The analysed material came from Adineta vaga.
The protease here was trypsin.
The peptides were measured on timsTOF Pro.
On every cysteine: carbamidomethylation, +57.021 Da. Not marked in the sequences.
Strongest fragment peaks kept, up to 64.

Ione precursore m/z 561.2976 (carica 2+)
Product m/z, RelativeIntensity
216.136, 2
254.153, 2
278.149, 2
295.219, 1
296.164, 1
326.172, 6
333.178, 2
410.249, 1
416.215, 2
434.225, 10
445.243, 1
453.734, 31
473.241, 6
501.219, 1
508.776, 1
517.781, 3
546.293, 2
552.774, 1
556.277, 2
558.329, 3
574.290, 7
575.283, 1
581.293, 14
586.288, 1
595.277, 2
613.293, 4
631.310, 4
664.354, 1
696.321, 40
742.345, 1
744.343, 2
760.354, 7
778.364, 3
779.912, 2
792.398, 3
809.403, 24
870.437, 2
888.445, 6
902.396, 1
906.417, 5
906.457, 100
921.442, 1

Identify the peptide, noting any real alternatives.
SKPIDFTGEK (99%)

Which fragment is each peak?
906.457 (y(8)) | 696.321 (y(6)) | 453.734 (y(8)++) | 809.403 (y(7)) | 581.293 (y(5)) | 434.225 (y(4)) | 574.290 (PIDFT internal) | 326.172 (PID internal) | 888.445 (y(8)-H2O) | 473.241 (PIDF internal) | 631.310 (PIDFTG internal) | 517.781 (y(9)++) | 216.136 (b(2)) | 333.178 (y(3)) | 416.215 (y(4)-H2O) | 296.164 (b(3)-NH3) | 508.776 (y(9)-H2O++)

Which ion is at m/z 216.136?
Ion: b(2). m/z: 216.136. Corresponds to the first 2 residues (SK), charge 1+.